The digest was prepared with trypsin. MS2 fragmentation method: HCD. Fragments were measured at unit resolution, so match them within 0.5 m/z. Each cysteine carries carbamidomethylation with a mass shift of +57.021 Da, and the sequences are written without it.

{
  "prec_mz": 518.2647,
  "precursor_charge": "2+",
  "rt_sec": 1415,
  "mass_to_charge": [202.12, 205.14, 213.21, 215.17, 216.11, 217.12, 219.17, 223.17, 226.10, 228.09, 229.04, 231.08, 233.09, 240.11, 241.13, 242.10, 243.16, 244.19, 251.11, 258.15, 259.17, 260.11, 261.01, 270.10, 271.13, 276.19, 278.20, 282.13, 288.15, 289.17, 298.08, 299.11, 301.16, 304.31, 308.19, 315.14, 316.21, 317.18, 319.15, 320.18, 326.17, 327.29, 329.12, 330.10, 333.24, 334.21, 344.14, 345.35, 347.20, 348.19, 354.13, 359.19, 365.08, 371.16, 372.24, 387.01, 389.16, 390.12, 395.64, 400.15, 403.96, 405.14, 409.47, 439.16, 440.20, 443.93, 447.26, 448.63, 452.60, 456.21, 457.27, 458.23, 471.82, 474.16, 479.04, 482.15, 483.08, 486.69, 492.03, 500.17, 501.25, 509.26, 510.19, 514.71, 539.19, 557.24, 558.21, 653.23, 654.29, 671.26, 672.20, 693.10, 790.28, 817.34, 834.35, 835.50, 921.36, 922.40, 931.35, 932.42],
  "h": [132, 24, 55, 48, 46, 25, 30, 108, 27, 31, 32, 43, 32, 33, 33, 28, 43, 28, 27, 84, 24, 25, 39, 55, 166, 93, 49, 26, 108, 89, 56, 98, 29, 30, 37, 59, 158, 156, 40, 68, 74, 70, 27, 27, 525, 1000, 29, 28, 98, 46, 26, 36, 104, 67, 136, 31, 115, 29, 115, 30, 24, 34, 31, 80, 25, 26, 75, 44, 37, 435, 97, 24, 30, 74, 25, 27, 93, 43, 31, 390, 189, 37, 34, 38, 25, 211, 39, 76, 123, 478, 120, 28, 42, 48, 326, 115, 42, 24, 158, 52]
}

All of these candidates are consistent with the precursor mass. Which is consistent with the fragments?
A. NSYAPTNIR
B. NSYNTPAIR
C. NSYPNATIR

Best fit: B
The number of matched b and y ions is 7 for A, 11 for B and 8 for C.

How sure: 0.99
Annotation:
288.15  y(2) +IR
359.19  y(3) +A
456.21  y(4) +P
557.24  y(5) +T
671.26  y(6) +N
834.35  y(7) +Y
921.36  y(8) +S
202.12  b(2) +NS
365.08  b(3) +Y
479.04  b(4) +N
271.13  y(2)-NH3
439.16  y(4)-NH3
654.29  y(6)-NH3
817.34  y(7)-NH3
347.20  b(3)-H2O
440.20  y(4)-NH3 M+1
457.27  y(4) M+1
558.21  y(5) M+1
672.20  y(6) M+1
835.50  y(7) M+1
922.40  y(8) M+1